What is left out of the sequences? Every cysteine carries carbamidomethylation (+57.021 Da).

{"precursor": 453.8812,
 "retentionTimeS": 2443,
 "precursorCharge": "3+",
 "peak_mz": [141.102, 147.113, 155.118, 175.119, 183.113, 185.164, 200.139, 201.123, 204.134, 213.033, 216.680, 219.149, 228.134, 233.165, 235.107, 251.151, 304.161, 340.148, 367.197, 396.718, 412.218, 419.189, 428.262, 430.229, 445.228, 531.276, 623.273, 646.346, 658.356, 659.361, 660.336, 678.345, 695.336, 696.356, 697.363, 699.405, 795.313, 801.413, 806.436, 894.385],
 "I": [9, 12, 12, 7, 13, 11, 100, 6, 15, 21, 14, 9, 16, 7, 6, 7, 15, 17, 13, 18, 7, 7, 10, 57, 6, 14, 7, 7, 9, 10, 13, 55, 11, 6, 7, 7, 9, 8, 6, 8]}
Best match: TNLHVGN(deam)GFDER
Confidence: 80%
Close rivals: none of these (prob. 20%)
Precursor neutral mass: 1358.622 Da
Peak labels: y1 175.12 | y2 304.16 | y3 419.19 | y5 623.27 | y7 795.31 | y8 894.39

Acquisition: Material from Bos taurus was analysed. Sample conditions: material: testes parenchyma. Proteins were cut into peptides with trypsin. Spectra were acquired by HCD fragmentation; the instrument was Q Exactive.